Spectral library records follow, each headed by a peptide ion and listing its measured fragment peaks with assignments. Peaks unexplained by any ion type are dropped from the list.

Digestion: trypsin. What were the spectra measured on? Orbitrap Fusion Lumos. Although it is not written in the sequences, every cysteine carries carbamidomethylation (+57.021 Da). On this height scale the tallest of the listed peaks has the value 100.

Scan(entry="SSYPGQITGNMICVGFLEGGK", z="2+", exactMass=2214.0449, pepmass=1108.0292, ions={101.071: (6.8, "imm(Q)"), 120.080: (4.6, "imm(F)"), 127.086: (1.8, "int(PG-CO)"), 129.102: (7.5, "y1-H2O"), 130.086: (2.6, "y1-NH3"), 133.042: (2.1, "imm(C(cam))"), 136.075: (34.7, "imm(Y)"), 147.113: (4.9, "y1"), 155.081: (5.8, "int(PG)"), 186.086: (3.5, "int(GQ)"), 186.123: (2.2, "y2-H2O"), 204.134: (6.1, "y2"), 214.155: (3.4, "int(QI-CO)"), 233.127: (2.1, "int(YP-CO)"), 242.150: (2.5, "int(QI)"), 244.092: (2.1, "int(EGG)"), 260.105: (2.3, "int(CV)"), 261.124: (1.9, "int(YP)"), 261.155: (34.6, "y3"), 273.118: (7.0, "int(TGN)"), 283.139: (100.0, "int(PGQ)"), 303.111: (2.9, "int(GNM)"), 317.127: (4.3, "int(CVG)"), 318.180: (3.3, "int(GFL)"), 320.123: (9.0, "b3-H2O"), 372.186: (16.3, "y4-H2O"), 390.197: (25.9, "y4"), 396.225: (21.4, "int(PGQI)"), 404.159: (6.4, "int(TGNM)"), 446.204: (5.5, "int(YPGQ)"), 464.194: (3.2, "int(CVGF)"), 474.194: (2.4, "b5-H2O"), 497.270: (3.2, "int(PGQIT)"), 503.283: (26.7, "y5"), 602.255: (2.4, "b6-H2O"), 650.356: (9.6, "y6"), 689.360: (2.2, "y7-H2O"), 707.370: (62.3, "y7"), 806.440: (23.5, "y8"), 949.443: (5.6, "y9-NH3"), 966.470: (17.6, "y9"), 1079.553: (23.8, "y10"), 1210.589: (14.4, "y11"), 1381.645: (4.1, "y13"), 1482.705: (20.3, "y14")})
Reliability: 0.99

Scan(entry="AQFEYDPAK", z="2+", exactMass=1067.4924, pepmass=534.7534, ions={101.071: (3.9, "imm(Q)"), 102.055: (3.8, "imm(E)"), 120.081: (6.3, "imm(F)"), 129.102: (12.9, "y1-H2O"), 130.086: (3.8, "y1-NH3"), 136.075: (3.8, "imm(Y)"), 141.102: (3.1, "int(PA-CO)"), 147.113: (13.5, "y1"), 169.097: (5.0, "int(PA)"), 172.108: (3.5, "a2"), 183.076: (35.3, "b2-NH3"), 185.092: (1.1, "int(DP-CO)"), 200.103: (45.9, "b2"), 201.124: (1.7, "y2-NH3"), 213.087: (1.8, "int(DP)"), 218.150: (6.8, "y2"), 249.124: (6.1, "int(FE-CO)"), 277.117: (10.8, "int(FE)"), 284.125: (2.3, "int(DPA)"), 297.192: (3.4, "y3-H2O"), 315.202: (96.3, "y3"), 347.171: (3.0, "b3"), 390.129: (2.1, "int(EYD-H2O)"), 408.140: (1.7, "int(EYD)"), 430.230: (12.1, "y4"), 440.181: (1.4, "int(FEY)"), 447.187: (1.6, "int(YDPA)"), 555.209: (3.7, "int(FEYD)"), 593.292: (23.4, "y5"), 704.324: (5.1, "y6-H2O"), 722.329: (24.9, "y6"), 869.402: (100.0, "y7"), 979.453: (8.3, "y8-H2O"), 980.433: (15.7, "y8-NH3")})
Reliability: 0.99

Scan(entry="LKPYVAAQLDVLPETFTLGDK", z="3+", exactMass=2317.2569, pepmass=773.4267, ions={101.070: (1.9, "imm(Q)"), 120.081: (3.9, "imm(F)"), 129.102: (21.0, "y1-H2O"), 147.112: (1.8, "y1"), 187.107: (1.5, "int(DV-CO)"), 199.107: (5.0, "int(PE-CO)"), 200.102: (2.6, "int(AQ)"), 215.102: (1.0, "int(DV)"), 227.102: (7.1, "int(PE)"), 229.117: (1.7, "int(LD)"), 233.128: (2.7, "int(PY-CO)"), 242.186: (5.7, "b2"), 249.123: (1.1, "int(TF)"), 261.123: (4.0, "int(PY)"), 271.140: (2.3, "int(AAQ)"), 310.140: (2.6, "int(PET-H2O)"), 319.162: (4.9, "y3"), 328.149: (4.3, "int(PET)"), 328.187: (1.2, "int(LDV)"), 357.175: (2.7, "int(QLD)"), 360.192: (6.0, "int(PYV)"), 428.210: (1.8, "int(AQLD)"), 431.230: (3.9, "int(PYVA)"), 432.243: (6.2, "y4"), 436.253: (1.3, "b8^2"), 475.217: (1.7, "int(PETF)"), 488.283: (1.8, "int(KPYV)"), 502.265: (5.1, "int(PYVAA)"), 533.292: (8.7, "y5"), 576.266: (2.3, "int(PETFT)"), 584.342: (1.8, "b5-NH3"), 601.366: (2.0, "b5"), 630.322: (7.6, "int(PYVAAQ)"), 672.411: (2.1, "b6"), 680.360: (6.0, "y6"), 689.348: (2.6, "int(PETFTL)"), 763.399: (1.4, "y7-H2O"), 781.407: (17.1, "y7"), 854.482: (1.0, "b8-NH3"), 871.500: (9.9, "b8"), 892.441: (2.4, "y8-H2O"), 910.452: (11.4, "y8"), 984.579: (1.5, "b9"), 989.489: (9.6, "y9-H2O"), 1007.501: (100.0, "y9"), 1082.594: (1.2, "b10-NH3"), 1099.612: (29.5, "b10"), 1120.586: (11.3, "y10"), 1198.682: (12.0, "b11"), 1219.656: (1.6, "y11"), 1311.775: (1.6, "b12"), 1334.682: (3.9, "y12")})
Reliability: 0.99